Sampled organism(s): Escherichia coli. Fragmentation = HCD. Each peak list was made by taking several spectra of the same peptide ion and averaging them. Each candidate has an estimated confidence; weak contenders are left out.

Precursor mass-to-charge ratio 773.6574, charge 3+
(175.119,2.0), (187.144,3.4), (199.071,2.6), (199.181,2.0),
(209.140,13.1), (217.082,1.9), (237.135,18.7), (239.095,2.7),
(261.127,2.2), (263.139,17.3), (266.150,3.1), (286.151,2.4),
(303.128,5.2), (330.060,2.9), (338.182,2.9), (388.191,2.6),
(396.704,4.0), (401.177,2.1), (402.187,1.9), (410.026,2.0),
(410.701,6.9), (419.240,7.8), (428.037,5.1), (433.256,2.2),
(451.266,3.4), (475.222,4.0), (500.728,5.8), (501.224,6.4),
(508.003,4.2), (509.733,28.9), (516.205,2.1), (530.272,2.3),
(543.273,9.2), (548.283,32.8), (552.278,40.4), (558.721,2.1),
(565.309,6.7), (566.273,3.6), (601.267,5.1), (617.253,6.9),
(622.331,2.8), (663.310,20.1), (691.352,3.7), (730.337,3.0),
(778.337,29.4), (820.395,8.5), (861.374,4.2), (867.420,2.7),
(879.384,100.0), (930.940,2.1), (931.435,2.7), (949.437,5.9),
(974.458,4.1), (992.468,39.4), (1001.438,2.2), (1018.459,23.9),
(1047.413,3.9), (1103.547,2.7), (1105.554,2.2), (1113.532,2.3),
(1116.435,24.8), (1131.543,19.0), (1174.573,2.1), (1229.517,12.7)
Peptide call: HVTLNGS(ph)EES(ph)IITDDERPF (prob. 0.99)
Modifications: phosphorylation on S7 and phosphorylation on S10
Elemental formula: C92H145N25O41P2
Intensity explained: 65%
Bonds covered: 14 of 18
Residues the ladder does not order: H1-V2, S7-E9, P18-F19
Peak identities:
mz,ion
199.071,int TD-H2O
209.140,a2
217.082,int TD
237.135,b2
263.139,y2
286.151,int ER
338.182,b3
401.177,int DER
410.701,b8-H3PO4^2+
419.240,y3
433.256,b4-H2O
451.266,b4
475.222,b9-H3PO4^2+
516.205,int DDER
530.272,y4-H2O
548.283,y4
558.721,b10-H3PO4^2+
565.309,b5
622.331,b6
663.310,y5
691.352,b7-H3PO4
778.337,y6
820.395,b8-H3PO4
861.374,y7-H2O
879.384,y7
949.437,b9-H3PO4
974.458,y8-H2O
992.468,y8
1047.413,b9
1105.554,y9
1116.435,b10-H3PO4
1174.573,y10-H3PO4
1229.517,b11-H3PO4